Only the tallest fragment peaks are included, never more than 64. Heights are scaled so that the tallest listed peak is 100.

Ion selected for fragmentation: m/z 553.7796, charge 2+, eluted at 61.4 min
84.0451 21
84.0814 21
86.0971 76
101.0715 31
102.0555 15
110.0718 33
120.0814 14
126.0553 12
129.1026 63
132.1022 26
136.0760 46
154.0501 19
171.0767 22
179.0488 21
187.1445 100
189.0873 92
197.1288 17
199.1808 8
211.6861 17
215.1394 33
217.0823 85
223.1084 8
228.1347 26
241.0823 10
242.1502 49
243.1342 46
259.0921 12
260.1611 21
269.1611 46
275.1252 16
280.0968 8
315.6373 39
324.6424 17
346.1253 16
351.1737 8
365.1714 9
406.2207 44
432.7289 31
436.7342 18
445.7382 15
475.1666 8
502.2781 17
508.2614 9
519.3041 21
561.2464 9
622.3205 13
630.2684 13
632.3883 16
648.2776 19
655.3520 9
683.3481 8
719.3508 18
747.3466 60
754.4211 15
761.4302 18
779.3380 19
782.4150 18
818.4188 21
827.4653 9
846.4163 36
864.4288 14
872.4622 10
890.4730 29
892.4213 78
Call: SEEELIHHL (prob. 0.99)
Formula: C48H75N13O17
Calculated monoisotopic mass: 1105.5404 Da
Mass error: +3.8 ppm
Matched intensity: 35%
Bond coverage: 7 of 8
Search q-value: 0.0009
Protein: Activity-dependent neuroprotector homeobox protein 2 (ADNP2, Q6IQ32)
Residues: 757-765
Organism: Homo sapiens
Labelled peaks: a2 = 189.0873, b2 = 217.0823, imm L/I = 86.0971, y2 = 269.1611, y3 = 406.2207, imm H = 110.0718, y7 = 890.4730, y1 = 132.1022, imm E-H2O = 84.0451, y4 = 519.3041, y7-H2O++ = 436.7342, y6 = 761.4302, b3 = 346.1253, y5 = 632.3883, imm E = 102.0555, y7++ = 445.7382, y7-H2O = 872.4622, b4 = 475.1666

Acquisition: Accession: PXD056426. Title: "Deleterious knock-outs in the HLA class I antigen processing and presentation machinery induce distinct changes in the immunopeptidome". In terms of species, the sample is from Homo sapiens. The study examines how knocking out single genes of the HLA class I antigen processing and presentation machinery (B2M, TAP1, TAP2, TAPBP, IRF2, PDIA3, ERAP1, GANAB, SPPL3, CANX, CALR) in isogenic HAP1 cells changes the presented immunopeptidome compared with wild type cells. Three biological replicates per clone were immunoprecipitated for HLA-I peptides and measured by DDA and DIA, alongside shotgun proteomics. These peptides were analyzed without prior protease digestion. MS instrument: Q Exactive HF | fragmentation: HCD.